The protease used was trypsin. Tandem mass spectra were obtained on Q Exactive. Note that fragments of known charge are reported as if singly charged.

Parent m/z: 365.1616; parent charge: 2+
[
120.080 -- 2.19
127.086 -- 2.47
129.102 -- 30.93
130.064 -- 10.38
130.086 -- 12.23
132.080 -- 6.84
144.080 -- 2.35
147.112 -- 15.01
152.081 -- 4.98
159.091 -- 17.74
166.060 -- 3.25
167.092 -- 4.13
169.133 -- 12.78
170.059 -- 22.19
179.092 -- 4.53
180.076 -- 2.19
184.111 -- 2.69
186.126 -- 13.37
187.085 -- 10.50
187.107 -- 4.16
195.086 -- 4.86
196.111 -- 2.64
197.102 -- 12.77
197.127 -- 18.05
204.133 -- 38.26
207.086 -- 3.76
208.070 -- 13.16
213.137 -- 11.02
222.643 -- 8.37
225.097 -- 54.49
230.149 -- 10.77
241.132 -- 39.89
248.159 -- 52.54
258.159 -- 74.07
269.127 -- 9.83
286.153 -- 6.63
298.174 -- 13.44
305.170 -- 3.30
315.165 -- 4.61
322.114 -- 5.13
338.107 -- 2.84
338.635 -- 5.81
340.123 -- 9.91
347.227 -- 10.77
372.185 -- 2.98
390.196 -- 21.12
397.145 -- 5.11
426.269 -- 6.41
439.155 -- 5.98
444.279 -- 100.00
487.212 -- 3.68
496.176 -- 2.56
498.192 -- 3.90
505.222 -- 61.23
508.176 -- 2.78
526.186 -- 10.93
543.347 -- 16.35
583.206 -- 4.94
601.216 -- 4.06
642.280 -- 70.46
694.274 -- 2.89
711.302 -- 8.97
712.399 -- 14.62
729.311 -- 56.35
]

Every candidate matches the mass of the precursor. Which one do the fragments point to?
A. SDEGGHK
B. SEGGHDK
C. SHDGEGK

C - SHDGEGK. Ion types: b and y; matched: 3 for A, 3 for B and 10 for C.

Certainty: 0.99
Identified fragments:
147.112: y(1)
204.133: y(2)
390.196: y(4)
505.222: y(5)
642.280: y(6)
225.097: b(2)
340.123: b(3)
397.145: b(4)
526.186: b(5)
583.206: b(6)
129.102: y(1)-H2O
130.086: y(1)-NH3
187.107: y(2)-NH3
315.165: y(3)-H2O
372.185: y(4)-H2O
487.212: y(5)-H2O
207.086: b(2)-H2O
322.114: b(3)-H2O
508.176: b(5)-H2O
197.102: a(2)
498.192: a(5)
729.311: prec
439.155: internal HDGE